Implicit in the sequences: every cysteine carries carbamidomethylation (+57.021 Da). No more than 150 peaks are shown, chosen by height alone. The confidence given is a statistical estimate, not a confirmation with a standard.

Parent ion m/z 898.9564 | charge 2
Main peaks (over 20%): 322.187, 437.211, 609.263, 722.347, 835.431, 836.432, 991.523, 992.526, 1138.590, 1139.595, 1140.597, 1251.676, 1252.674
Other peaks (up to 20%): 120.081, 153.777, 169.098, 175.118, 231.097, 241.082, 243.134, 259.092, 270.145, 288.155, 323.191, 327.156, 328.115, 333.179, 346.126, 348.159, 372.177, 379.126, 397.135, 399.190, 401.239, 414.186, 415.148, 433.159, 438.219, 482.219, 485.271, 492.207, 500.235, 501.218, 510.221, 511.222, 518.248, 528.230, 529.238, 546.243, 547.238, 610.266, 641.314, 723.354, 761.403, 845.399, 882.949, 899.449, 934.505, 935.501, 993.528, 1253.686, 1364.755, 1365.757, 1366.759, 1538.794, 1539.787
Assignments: imm F = 120.081; y1 = 175.118; a2 = 231.097; b2-18 = 241.082; b2 = 259.092; int SSL-18 = 270.145; int SSL = 288.155; y2 = 322.187; y2 isotope = 323.191; b3-18 = 328.115; b3 = 346.126; int SSLI = 401.239; b4-18 = 415.148; b4 = 433.159; y3 = 437.211; y3 isotope = 438.219; a5 = 518.248; b5-18 = 528.230; b5-18 isotope = 529.238; b5 = 546.243; y5 = 609.263; y5 isotope = 610.266; b6-18 = 641.314; y6 = 722.347; y6 isotope = 723.354; y14-17^2 = 761.403; y7 = 835.431; y7 isotope = 836.432; b8-18 = 845.399; y8 = 934.505; y8 isotope = 935.501; y9 = 991.523; y9 isotope = 992.526; y9 2nd isotope = 993.528; y10 = 1138.590; y10 isotope = 1139.595; y10 2nd isotope = 1140.597; y11 = 1251.676; y11 isotope = 1252.674; y11 2nd isotope = 1253.686; y12 = 1364.755; y12 isotope = 1365.757; y12 2nd isotope = 1366.759
Proposed sequence: EESSLIFGVLIGDDFR (0.99)
Monoisotopic mass: 1795.8992 Da | Bond coverage: 13 of 15 | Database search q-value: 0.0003 | Observed mass: 1795.898 Da

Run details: Protease used: trypsin. Run on Q Exactive HF, fragmented with HCD.